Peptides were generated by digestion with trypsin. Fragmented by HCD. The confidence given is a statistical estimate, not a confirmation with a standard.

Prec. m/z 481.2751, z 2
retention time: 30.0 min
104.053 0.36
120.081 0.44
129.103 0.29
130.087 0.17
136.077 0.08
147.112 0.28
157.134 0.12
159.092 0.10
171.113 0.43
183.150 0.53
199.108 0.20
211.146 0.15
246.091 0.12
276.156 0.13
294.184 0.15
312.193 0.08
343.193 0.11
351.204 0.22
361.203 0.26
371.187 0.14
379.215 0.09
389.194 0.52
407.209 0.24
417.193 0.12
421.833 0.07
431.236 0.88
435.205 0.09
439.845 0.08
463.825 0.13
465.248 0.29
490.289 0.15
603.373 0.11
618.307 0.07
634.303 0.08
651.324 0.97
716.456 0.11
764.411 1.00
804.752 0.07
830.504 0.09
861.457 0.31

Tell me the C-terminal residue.
Residue: lysine (K).

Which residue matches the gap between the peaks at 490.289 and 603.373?
They sit 113.084 apart, and that matches leucine or isoleucine (L/I) (residue mass 113.084).

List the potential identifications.
MNLLTIEK
Reliability: 99%
Could also be: -

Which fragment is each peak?
147.112  y(1)
276.156  y(2)
490.289  y(4)
603.373  y(5)
716.456  y(6)
830.504  y(7)
246.091  b(2)
129.103  y(1)-H2O
130.087  y(1)-NH3
104.053  imm. M
Likely interfering peptide: TPLWNGFK, 2+, precursor 481.76. Ions: b(2) 199.108, y(2) 294.184, b(3) 312.193, y(3) 351.204, y(4) 465.248, y(5) 651.324, y(6) 764.411